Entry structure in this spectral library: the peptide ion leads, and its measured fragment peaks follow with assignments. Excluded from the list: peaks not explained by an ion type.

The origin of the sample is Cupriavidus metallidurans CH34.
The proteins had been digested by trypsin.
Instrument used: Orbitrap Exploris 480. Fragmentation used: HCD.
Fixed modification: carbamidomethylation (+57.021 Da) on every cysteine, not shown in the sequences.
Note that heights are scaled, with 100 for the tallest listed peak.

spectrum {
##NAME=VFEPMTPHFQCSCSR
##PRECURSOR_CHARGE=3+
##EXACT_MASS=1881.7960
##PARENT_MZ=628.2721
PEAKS
m=175.119;h=15 <y1>
m=181.097;h=8 <internal TP-18>
m=199.108;h=5 <internal TP>
m=205.100;h=6 <internal MT-28>
m=207.124;h=8 <internal PH-28>
m=219.149;h=100 <a2>
m=233.097;h=5 <internal MT>
m=235.119;h=28 <internal PH>
m=247.144;h=42 <b2>
m=249.124;h=9 <internal FE-28>
m=277.118;h=13 <internal FE>
m=330.151;h=16 <internal PMT>
m=382.189;h=6 <internal PHF>
m=503.215;h=5 <y12^3+>
m=509.215;h=9 <y4>
m=541.218;h=48 <y8^2+>
m=589.746;h=58 <y9^2+>
m=631.263;h=8 <y10-18^2+>
m=640.270;h=12 <y10^2+>
m=669.245;h=14 <y5>
m=705.784;h=4 <y11^2+>
m=706.292;h=6 <y11^2+ M+1>
m=745.302;h=8 <y12-18^2+>
m=754.313;h=26 <y12^2+>
m=797.303;h=31 <y6>
m=809.840;h=10 <y13-18^2+>
m=811.326;h=4 <b13^2+>
m=944.371;h=50 <y7>
m=1081.429;h=15 <y8>
m=1178.478;h=72 <y9>
m=1279.519;h=9 <y10>
}
Match confidence: 99%

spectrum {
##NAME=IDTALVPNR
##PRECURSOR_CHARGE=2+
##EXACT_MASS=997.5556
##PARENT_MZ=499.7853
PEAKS
m=158.092;h=12 <y1-17>
m=175.119;h=67 <y1>
m=201.123;h=30 <a2>
m=229.117;h=54 <b2>
m=270.108;h=17 <internal DTA-18>
m=286.177;h=15 <internal TAL>
m=288.120;h=12 <internal DTA>
m=312.155;h=19 <b3-18>
m=330.167;h=17 <b3>
m=369.187;h=38 <y3-17>
m=373.207;h=11 <a4>
m=383.194;h=13 <b4-18>
m=386.214;h=100 <y3>
m=401.203;h=13 <b4>
m=485.282;h=56 <y4>
m=598.367;h=84 <y5>
m=669.405;h=41 <y6>
m=770.452;h=62 <y7>
m=867.470;h=15 <y8-18>
m=868.455;h=9 <y8-17>
m=885.479;h=48 <y8>
}
Match confidence: 99%